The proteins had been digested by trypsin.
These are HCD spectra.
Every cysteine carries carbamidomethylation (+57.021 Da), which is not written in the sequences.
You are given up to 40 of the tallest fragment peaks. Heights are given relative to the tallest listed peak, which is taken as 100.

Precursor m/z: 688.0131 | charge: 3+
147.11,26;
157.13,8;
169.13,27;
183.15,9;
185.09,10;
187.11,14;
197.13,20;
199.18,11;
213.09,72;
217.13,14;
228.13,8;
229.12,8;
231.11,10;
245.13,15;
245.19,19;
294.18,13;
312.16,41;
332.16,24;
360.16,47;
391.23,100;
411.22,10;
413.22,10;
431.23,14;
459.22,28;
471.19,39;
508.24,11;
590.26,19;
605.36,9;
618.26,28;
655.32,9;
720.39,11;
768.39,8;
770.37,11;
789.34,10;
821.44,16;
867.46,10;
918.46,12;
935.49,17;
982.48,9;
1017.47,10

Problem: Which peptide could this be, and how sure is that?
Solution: [-17.0265]-QFPDFVPVDVNTDTIPFK (99%)

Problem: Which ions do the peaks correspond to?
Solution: 147.11 y1 | 294.18 y2 | 391.23 y3 | 605.36 y5 | 720.39 y6 | 821.44 y7 | 411.22 y7²⁺ | 935.49 y8 | 471.19 b4 | 618.26 b5 | 918.46 y8-NH3 | 231.11 a2 | 590.26 a5 | 312.16 internal-PVD | 360.16 internal-FPD | 459.22 internal-PDFV

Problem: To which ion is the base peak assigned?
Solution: The peak at m/z 391.23 belongs to y3, i.e. the last 3 residues (PFK), charge 1+.

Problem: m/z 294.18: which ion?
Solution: The identity of the m/z 294.18 peak is y2: the last 2 residues (FK), charge 1+.

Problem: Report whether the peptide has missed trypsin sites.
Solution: None present.